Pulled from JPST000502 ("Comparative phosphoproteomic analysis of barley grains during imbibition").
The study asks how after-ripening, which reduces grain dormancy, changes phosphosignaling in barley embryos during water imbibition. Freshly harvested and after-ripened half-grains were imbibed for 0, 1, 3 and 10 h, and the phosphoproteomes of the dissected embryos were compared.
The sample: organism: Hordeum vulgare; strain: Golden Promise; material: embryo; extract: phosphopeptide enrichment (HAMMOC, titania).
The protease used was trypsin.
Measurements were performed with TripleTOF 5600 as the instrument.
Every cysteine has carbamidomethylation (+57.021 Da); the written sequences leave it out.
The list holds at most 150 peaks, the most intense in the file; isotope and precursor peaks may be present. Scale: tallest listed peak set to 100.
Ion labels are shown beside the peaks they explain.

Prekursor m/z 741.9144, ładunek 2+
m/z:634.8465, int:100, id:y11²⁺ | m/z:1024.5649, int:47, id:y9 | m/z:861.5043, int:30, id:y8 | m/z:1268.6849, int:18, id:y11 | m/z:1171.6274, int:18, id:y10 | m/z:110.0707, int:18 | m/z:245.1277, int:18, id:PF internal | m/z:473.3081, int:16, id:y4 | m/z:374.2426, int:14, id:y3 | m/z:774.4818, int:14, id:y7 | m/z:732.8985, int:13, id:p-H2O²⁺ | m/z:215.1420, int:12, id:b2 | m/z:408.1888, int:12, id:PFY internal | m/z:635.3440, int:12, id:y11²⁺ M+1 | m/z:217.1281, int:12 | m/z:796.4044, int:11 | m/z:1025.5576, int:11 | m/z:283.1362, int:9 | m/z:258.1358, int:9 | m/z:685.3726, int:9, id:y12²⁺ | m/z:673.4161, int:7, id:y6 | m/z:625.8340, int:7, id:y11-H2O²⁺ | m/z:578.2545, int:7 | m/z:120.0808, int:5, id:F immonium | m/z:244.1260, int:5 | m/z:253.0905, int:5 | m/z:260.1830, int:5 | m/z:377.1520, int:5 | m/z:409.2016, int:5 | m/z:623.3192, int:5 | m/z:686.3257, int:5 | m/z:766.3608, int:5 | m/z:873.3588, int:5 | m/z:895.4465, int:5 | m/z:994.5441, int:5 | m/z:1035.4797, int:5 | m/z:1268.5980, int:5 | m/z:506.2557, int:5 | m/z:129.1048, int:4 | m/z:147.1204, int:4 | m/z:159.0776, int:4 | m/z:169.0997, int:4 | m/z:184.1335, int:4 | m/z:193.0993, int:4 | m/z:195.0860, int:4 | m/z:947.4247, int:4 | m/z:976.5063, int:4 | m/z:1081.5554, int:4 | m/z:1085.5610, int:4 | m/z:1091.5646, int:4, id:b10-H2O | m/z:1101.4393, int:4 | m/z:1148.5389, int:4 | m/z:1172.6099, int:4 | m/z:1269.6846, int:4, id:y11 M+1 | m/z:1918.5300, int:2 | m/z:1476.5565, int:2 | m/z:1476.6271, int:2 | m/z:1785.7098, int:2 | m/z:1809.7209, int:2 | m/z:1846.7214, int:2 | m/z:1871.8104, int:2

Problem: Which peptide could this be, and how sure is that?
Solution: LTPFYSTSIVVQK
Chance of being right: 0.99

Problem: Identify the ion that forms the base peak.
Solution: m/z 634.8465 corresponds to y11²⁺, i.e. the last 11 residues (PFYSTSIVVQK), charge 2+.

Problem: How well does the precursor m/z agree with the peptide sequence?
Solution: The deviation from the calculated m/z of 741.9138 is +0.9 ppm.

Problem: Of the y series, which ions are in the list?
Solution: y3, y4, y6, y7, y8, y9, y10, y11 and y12.